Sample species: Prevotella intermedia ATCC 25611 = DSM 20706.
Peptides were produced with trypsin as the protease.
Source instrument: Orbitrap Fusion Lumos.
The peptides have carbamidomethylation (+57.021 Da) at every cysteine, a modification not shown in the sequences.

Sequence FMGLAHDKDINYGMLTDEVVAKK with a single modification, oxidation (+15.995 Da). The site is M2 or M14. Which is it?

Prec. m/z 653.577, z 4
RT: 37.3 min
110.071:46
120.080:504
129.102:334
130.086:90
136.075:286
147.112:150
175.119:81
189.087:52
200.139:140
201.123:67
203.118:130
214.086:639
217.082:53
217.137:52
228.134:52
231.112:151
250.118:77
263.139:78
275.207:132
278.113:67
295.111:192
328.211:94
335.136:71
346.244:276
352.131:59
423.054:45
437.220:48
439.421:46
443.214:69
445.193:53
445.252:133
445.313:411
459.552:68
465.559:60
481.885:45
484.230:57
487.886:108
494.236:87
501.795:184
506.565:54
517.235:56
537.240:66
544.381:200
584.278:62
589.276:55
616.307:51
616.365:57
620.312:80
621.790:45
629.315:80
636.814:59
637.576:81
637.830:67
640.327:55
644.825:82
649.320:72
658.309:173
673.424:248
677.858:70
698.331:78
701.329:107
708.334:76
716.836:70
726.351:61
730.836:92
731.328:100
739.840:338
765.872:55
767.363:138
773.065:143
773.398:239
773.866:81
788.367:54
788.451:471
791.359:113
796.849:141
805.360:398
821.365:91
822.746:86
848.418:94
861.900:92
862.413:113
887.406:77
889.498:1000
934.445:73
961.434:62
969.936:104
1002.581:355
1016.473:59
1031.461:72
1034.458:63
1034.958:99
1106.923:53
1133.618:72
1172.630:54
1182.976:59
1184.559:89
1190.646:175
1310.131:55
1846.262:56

b2 at 295.111, b13 2+ at 739.840 and y11 at 1190.646 can be matched with the modification on M2, but not with it on M14. The site is M2, and the peptide is written FM(+15.99)GLAHDKDINYGMLTDEVVAKK.

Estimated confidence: 99%
Fragment assignments: 110.07 (imm(H)) | 120.08 (imm(F)) | 129.10 (y1-H2O) | 130.09 (y1-NH3) | 136.08 (imm(Y)) | 147.11 (y1) | 189.09 (int. TD-CO) | 200.14 (int. AK) | 217.08 (int. TD) | 228.13 (int. IN) | 231.11 (b2-CH4SO) | 250.12 (int. NY-CO) | 275.21 (y2) | 278.11 (int. NY) | 295.11 (b2) | 328.21 (y6-H2O 2+) | 335.14 (int. NYG) | 346.24 (y3) | 352.13 (b3) | 443.21 (int. DEVV) | 445.19 (int. TDEV) | 445.25 (y8 2+) | 445.31 (y4) | 501.80 (y9 2+) | 537.24 (b14 3+) | 544.38 (y5) | 637.58 (prec-CH4SO 4+) | 637.83 (prec-CH4SO 4+ isotope) | 649.32 (prec-NH3 4+) | 673.42 (y6) | 730.84 (b13-H2O 2+) | 731.33 (b13-NH3 2+) | 739.84 (b13 2+) | 773.07 (y21 3+) | 773.40 (y21 3+ isotope) | 788.45 (y7) | 796.85 (b14-NH3 2+) | 805.36 (b14 2+) | 861.90 (b15 2+) | 889.50 (y8) | 961.43 (b17-NH3 2+) | 969.94 (b17 2+) | 1002.58 (y9) | 1031.46 (b9) | 1034.46 (b18 2+) | 1034.96 (b18 2+ isotope) | 1133.62 (y10) | 1172.63 (y11-H2O) | 1190.65 (y11)